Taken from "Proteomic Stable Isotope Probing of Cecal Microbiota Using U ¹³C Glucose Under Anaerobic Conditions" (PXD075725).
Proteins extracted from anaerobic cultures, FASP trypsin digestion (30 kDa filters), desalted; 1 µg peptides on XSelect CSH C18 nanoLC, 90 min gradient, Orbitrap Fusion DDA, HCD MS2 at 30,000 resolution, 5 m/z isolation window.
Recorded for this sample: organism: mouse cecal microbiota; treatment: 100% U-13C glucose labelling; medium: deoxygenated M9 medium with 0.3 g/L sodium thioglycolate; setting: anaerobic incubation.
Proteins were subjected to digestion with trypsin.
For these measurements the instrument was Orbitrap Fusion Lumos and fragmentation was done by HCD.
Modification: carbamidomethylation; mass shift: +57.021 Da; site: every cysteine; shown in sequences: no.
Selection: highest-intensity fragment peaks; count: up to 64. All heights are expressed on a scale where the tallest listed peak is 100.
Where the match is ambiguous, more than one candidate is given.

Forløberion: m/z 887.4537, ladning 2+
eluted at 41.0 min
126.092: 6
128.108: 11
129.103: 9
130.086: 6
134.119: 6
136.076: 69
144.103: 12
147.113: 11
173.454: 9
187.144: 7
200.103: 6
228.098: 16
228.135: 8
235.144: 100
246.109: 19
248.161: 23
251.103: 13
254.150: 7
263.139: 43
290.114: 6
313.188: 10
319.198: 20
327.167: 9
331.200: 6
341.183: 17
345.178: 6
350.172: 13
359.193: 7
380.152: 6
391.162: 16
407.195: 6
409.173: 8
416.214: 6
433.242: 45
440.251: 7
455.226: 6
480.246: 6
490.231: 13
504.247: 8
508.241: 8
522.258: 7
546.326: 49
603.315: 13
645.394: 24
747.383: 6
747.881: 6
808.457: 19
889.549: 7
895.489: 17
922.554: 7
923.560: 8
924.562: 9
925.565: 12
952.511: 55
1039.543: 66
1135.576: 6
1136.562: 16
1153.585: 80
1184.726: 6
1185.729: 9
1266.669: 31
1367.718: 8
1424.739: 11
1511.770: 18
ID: VYSGTLNSGSYVLNATK
Match confidence: secure
Modifications: none
Molecular formula: C78H124N20O27
Theoretical neutral mass: 1772.8945 Da
Share of listed intensity explained: 80%
Backbone bonds with an ion: 15 of 16
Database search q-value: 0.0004
Measured neutral mass: 1772.893 Da
Peaks accounted for:
126.092: 6 (unknown)
128.108: 11 (unknown)
129.103: 9 (y1-18)
130.086: 6 (y1-17)
134.119: 6 (unknown)
136.076: 69 (imm Y)
144.103: 12 (unknown)
147.113: 11 (y1)
173.454: 9 (unknown)
187.144: 7 (unknown)
200.103: 6 (unknown)
228.098: 16 (int SGT-18)
228.135: 8 (int LN)
235.144: 100 (a2)
246.109: 19 (int SGT)
248.161: 23 (y2)
251.103: 13 (int YS)
254.150: 7 (unknown)
263.139: 43 (b2)
290.114: 6 (unknown)
313.188: 10 (unknown)
319.198: 20 (y3)
327.167: 9 (unknown)
331.200: 6 (unknown)
341.183: 17 (unknown)
345.178: 6 (unknown)
350.172: 13 (b3)
359.193: 7 (int SGTL)
380.152: 6 (unknown)
391.162: 16 (unknown)
407.195: 6 (b4)
409.173: 8 (int YSGT)
416.214: 6 (y4-17)
433.242: 45 (y4)
440.251: 7 (unknown)
455.226: 6 (unknown)
480.246: 6 (a5)
490.231: 13 (b5-18)
504.247: 8 (unknown)
508.241: 8 (b5)
522.258: 7 (unknown)
546.326: 49 (y5)
603.315: 13 (b6-18)
645.394: 24 (y6)
747.383: 6 (y15-18^2)
747.881: 6 (y15-17^2)
808.457: 19 (y7)
889.549: 7 (unknown)
895.489: 17 (y8)
922.554: 7 (unknown)
923.560: 8 (unknown)
924.562: 9 (unknown)
925.565: 12 (unknown)
952.511: 55 (y9)
1039.543: 66 (y10)
1135.576: 6 (y11-18)
1136.562: 16 (y11-17)
1153.585: 80 (y11)
1184.726: 6 (unknown)
1185.729: 9 (unknown)
1266.669: 31 (y12)
1367.718: 8 (y13)
1424.739: 11 (y14)
1511.770: 18 (y15)